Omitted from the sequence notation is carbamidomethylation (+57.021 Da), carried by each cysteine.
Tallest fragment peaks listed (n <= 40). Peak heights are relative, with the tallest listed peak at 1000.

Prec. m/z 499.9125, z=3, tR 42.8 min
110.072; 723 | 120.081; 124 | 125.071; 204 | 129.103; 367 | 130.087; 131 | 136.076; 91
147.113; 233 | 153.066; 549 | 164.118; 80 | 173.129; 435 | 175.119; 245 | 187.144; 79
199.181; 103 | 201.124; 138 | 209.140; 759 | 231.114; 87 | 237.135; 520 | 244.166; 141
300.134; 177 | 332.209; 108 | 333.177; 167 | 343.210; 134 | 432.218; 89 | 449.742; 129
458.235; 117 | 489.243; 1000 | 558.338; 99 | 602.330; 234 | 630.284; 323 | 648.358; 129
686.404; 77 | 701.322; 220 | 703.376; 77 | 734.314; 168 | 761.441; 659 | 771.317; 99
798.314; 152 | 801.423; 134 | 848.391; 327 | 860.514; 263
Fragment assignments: 175.119 [y1 +R], 432.218 [y3 +QE], 489.243 [y4 +G], 602.330 [y5 +I], 703.376 [y6 +T], 120.081 [imm. F]
Interpretation: EFSKDTSTIGQER
Estimated confidence: high
Modifications: none; Formula: C62H100N18O25; Theoretical neutral mass: 1496.7107 Da; Precursor mass error: +3.3 ppm; Share of listed intensity explained: 18%; Backbone bonds with an ion: 5 of 12; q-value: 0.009; From protein: Spectrin beta chain (Sptbn2, Q68FG2); Protein positions: 1738-1750; Order not fixed by the main ion series: E1-S7, Q11-E12

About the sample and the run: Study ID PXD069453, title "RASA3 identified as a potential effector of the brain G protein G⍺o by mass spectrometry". The sample originates from Mus musculus. Sample conditions: material: whole brain lysate immunoprecipitate; treatment: anti-Gαo IP, GDP; dose: 100 µM nucleotide; extract: gel plug in-gel tryptic digest. Digestion of the proteins employed trypsin. Instrument | Q Exactive Plus.